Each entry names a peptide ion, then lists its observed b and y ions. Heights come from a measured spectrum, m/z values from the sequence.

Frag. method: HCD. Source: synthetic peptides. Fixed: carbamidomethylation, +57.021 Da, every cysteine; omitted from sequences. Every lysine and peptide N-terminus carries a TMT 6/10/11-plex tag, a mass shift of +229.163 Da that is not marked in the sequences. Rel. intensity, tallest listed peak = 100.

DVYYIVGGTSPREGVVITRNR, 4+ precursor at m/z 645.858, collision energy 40
175.119 : 20% y1
273.659 : 1% y4^2
289.162 : 6% y2
330.201 : 1% y5^2
345.197 : 36% b1
379.735 : 2% y6^2
432.921 : 2% y11^3
444.266 : 55% b2
445.263 : 11% y3
457.780 : 5% y8^2
461.932 : 1% y12^3
514.622 : 2% y14^3
533.629 : 3% y15^3
546.311 : 2% y4
566.652 : 8% y16^3
604.346 : 2% y17^3
607.329 : 100% b3
648.878 : 2% y11^2
658.701 : 1% y18^3
659.395 : 2% y5
692.394 : 1% y12^2
742.918 : 1% y13^2
758.463 : 3% y6
769.414 : 7% b12^2
770.392 : 67% b4
799.940 : 18% y15^2
849.474 : 10% y16^2
862.446 : 1% b14^2
883.476 : 14% b5
906.016 : 3% y17^2
911.980 : 1% b15^2
961.515 : 1% b16^2
982.545 : 2% b6
987.548 : 1% y18^2
1039.566 : 2% b7

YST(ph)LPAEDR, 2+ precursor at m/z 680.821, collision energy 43
175.119 : 100% y1
290.146 : 48% y2
393.234 : 31% b1
419.188 : 3% y3
480.266 : 12% b2
490.226 : 2% y4
587.278 : 21% y5
700.362 : 9% y6
1071.496 : 2% b7

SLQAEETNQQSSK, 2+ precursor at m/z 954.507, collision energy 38
317.202 : 70% b1
376.276 : 65% y1
430.286 : 66% b2
463.308 : 59% y2
550.340 : 83% y3
558.345 : 100% b3
629.382 : 33% b4
678.398 : 31% y4
758.425 : 60% b5
887.467 : 39% b6
920.500 : 31% y6
1021.548 : 45% y7
1350.670 : 40% y10

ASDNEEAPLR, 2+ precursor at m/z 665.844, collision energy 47
175.119 : 100% y1
288.203 : 3% y2
301.207 : 28% b1
385.256 : 24% y3
388.239 : 14% b2
456.293 : 57% y4
503.266 : 50% b3
585.336 : 17% y5
617.309 : 35% b4
714.378 : 3% y6
746.352 : 47% b5
828.421 : 26% y7
875.394 : 36% b6
943.448 : 4% y8
946.432 : 11% b7
1030.480 : 4% y9

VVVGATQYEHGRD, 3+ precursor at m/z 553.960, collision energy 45
242.617 : 10% y4^2
290.146 : 6% y2
329.239 : 69% b1
347.167 : 25% y3
428.307 : 100% b2
484.226 : 37% y4
527.375 : 41% b3
584.397 : 84% b4
613.269 : 18% y5
655.434 : 38% b5
756.482 : 8% b6
776.332 : 17% y6
904.391 : 6% y7